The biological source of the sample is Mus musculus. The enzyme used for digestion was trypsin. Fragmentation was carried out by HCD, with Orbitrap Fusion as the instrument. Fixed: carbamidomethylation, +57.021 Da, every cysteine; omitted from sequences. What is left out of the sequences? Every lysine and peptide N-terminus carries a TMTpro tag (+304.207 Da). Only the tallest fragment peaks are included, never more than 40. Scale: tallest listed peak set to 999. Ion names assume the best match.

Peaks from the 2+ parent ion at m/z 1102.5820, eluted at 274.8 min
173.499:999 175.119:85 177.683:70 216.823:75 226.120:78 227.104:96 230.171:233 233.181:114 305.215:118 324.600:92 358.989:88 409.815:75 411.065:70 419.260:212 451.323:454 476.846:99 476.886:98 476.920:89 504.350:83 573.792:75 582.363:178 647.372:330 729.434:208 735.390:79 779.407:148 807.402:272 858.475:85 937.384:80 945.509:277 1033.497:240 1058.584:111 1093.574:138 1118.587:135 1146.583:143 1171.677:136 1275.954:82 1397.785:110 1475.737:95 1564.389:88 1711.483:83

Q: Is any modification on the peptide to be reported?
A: No modification to report.

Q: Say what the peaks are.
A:
- y1, 451.323
- y2, 582.363
- y3, 729.434
- y4, 858.475
- y5, 945.509
- y6, 1058.584
- y7, 1171.677
- y9, 1397.785
- y10++, 779.407
- b1, 419.260
- b3, 647.372
- b4, 807.402
- b6, 1033.497
- b7, 1146.583
- b10, 1475.737
- a2, 504.350
- a7, 1118.587
- precursor-H2O++, 1093.574
- int(PE), 227.104
- intact tag, 305.215

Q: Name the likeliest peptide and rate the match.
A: NLDCPELISEFMK [confident, 99%]

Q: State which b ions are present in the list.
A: b1, b3, b4, b6, b7 and b10.

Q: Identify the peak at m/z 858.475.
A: For m/z 858.475, the assignment is y4: the last 4 residues (EFMK), charge 1+.

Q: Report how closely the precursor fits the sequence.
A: The theoretical value, m/z 1102.5830, yields a relative error of -0.9 ppm.

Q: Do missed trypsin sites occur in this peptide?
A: It has none.